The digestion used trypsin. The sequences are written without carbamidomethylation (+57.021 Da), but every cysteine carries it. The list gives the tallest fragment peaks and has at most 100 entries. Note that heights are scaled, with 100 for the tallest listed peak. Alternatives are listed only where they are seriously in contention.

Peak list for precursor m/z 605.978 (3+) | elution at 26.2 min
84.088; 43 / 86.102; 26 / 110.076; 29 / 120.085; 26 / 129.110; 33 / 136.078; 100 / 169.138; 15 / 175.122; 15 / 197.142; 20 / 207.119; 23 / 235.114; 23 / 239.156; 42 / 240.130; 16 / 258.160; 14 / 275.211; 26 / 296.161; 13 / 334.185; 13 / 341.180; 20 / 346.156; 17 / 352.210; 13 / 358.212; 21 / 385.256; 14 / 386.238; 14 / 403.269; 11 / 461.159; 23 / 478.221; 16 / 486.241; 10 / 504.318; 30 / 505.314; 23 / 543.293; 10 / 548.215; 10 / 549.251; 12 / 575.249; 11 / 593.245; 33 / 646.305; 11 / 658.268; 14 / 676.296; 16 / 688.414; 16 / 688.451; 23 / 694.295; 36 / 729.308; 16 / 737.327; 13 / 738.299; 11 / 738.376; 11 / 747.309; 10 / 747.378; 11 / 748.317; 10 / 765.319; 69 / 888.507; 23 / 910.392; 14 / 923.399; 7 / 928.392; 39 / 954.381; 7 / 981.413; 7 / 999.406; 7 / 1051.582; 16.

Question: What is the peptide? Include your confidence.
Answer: KSDFDTAYAEALTQKK
Conf.: 99%

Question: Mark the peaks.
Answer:
m/z 275.21: y2 +KK
m/z 403.27: y3 +Q
m/z 504.32: y4 +T
m/z 688.45: y6 +AL
m/z 888.51: y8 +AE
m/z 1051.58: y9 +Y
m/z 478.22: b4
m/z 593.25: b5 +D
m/z 694.30: b6 +T
m/z 765.32: b7 +A
m/z 928.39: b8 +Y
m/z 999.41: b9 +A
m/z 385.26: y3-H2O
m/z 386.24: y3-NH3
m/z 575.25: b5-H2O
m/z 676.30: b6-H2O
m/z 747.31: b7-H2O
m/z 748.32: b7-NH3
m/z 910.39: b8-H2O
m/z 981.41: b9-H2O
m/z 136.08: immonium Y

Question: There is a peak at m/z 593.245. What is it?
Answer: Ion: b5. m/z: 593.245. Corresponds to the first 5 residues (KSDFD), charge 1+.